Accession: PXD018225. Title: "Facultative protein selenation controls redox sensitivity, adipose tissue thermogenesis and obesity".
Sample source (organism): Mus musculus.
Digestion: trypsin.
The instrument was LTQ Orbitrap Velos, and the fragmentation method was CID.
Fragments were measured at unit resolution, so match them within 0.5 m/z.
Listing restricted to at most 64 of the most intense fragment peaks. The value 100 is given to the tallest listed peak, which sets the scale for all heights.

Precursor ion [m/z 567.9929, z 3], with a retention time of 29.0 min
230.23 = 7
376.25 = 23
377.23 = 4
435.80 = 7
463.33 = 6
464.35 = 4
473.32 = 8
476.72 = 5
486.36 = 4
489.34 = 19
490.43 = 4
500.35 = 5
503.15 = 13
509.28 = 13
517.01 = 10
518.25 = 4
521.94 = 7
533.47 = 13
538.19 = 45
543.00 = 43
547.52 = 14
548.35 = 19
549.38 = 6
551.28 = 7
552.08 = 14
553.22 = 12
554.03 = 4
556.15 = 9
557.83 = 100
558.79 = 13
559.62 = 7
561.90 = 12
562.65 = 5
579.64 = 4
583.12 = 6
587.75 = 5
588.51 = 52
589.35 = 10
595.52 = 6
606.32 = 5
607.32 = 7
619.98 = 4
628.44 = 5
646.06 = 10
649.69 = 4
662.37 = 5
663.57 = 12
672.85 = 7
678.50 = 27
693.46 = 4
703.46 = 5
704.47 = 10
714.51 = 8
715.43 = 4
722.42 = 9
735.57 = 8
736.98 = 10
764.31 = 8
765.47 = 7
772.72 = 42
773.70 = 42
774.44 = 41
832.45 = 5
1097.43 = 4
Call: (+229.16)-FSSYREDVLK(+229.16)
Reliability: confident
Modifications: a TMT 6/10/11-plex tag on the N-terminus and a TMT 6/10/11-plex tag on K10 | Precursor mass error: +3.8 ppm | Cleavages seen: 9 of 9 | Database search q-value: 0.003 | Taxon: Mus musculus | Order taken from the database: none
Fragment annotation: 557.83: b7(2+), 588.51: y3, 376.25: y1, 489.34: y2, 663.57: y9(2+), 589.35: y3 13C, 714.51: b4, 607.32: b8(2+), 435.80: b5(2+), 551.28: b3, 832.45: y5, 703.46: y4, 500.35: b6(2+), 490.43: y2 13C, 619.98: y8(2+), 715.43: b4 13C